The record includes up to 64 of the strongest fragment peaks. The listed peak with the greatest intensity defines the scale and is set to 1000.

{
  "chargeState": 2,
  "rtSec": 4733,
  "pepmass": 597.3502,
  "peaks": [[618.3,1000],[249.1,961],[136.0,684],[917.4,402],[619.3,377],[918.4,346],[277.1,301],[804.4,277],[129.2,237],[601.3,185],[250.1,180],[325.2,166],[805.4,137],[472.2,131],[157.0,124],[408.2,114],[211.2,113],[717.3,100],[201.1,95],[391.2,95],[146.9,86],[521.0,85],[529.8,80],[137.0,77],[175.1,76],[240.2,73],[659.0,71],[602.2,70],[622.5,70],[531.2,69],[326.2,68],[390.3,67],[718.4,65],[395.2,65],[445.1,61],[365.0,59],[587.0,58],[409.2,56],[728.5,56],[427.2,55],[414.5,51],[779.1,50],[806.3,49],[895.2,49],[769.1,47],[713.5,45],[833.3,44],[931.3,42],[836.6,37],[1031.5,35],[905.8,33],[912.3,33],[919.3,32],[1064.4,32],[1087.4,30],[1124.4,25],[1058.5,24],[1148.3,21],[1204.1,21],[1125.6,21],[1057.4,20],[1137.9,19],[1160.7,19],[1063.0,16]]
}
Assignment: YILSVPLNFK (confidence 0.99)
Mods: none; Elemental formula: C59H92N12O14; Calculated mass: 1192.6856 Da; Explained intensity: 53%; Bond coverage: 6 of 9; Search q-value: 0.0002
Peak identities:
146.9: y1
408.2: y3
618.3: y5
717.3: y6
804.4: y7
917.4: y8
277.1: b2
129.2: y1-H2O
391.2: y3-NH3
601.3: y5-NH3
249.1: a2
602.2: y5-NH3+i
619.3: y5+i
805.4: y7+i

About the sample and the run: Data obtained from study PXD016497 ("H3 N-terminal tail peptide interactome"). The sample is from Xenopus laevis. Sample conditions: material: egg extract; extract: biotinylated H3.3 N-terminal tail peptide pull-down, streptavidin beads. The protease used was trypsin. MS2 spectra: HCD, acquired on Orbitrap Fusion. Fragments were measured at unit resolution, so match them within 0.5 m/z.